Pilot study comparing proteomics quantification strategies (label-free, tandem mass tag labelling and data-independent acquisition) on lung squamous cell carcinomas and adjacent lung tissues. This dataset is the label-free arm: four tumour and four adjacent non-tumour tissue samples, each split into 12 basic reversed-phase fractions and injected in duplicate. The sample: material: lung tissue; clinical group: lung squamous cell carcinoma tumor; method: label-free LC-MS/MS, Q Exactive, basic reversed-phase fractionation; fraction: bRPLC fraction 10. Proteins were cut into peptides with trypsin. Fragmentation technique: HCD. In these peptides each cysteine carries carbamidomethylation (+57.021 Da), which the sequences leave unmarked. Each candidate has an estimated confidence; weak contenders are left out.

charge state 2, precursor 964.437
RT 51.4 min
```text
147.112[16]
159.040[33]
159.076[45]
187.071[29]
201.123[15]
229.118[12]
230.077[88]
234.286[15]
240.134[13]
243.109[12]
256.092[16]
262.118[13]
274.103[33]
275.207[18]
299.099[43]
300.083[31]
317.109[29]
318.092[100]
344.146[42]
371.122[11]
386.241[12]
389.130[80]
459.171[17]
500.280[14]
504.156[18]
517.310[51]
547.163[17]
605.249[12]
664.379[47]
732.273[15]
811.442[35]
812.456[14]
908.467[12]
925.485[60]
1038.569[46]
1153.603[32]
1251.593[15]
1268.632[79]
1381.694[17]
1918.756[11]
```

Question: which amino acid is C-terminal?
K (lysine).

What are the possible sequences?
[+43.0058]-DASDDLDDLNFFNQKK (prob. 0.99)

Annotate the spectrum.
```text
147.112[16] y1
159.040[33] b1
159.076[45] int AS
187.071[29] none
201.123[15] int DL-CO
229.118[12] int DL
230.077[88] b2
234.286[15] none
240.134[13] none
243.109[12] int NQ
256.092[16] int ASD-H2O
262.118[13] int NF
274.103[33] int ASD
275.207[18] y2
299.099[43] b3-H2O
300.083[31] int SDD-H2O
317.109[29] b3
318.092[100] int SDD
344.146[42] int DDL
371.122[11] none
386.241[12] y3-NH3
389.130[80] int ASDD
459.171[17] int DDLD
500.280[14] y4-NH3
504.156[18] none
517.310[51] y4
547.163[17] b5
605.249[12] none
664.379[47] y5
732.273[15] none
811.442[35] y6
812.456[14] none
908.467[12] y7-NH3
925.485[60] y7
1038.569[46] y8
1153.603[32] y9
1251.593[15] y10-NH3
1268.632[79] y10
1381.694[17] y11
1918.756[11] none
```

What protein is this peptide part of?
Eukaryotic translation initiation factor 2 subunit 2 (EIF2S2, P20042), residues 65 to 80.

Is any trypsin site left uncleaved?
Cleavage did not occur after K15; the total is 1.

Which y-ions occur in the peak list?
y1, y2, y4, y5, y6, y7, y8, y9, y10 and y11.

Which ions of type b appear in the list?
b1, b2, b3 and b5.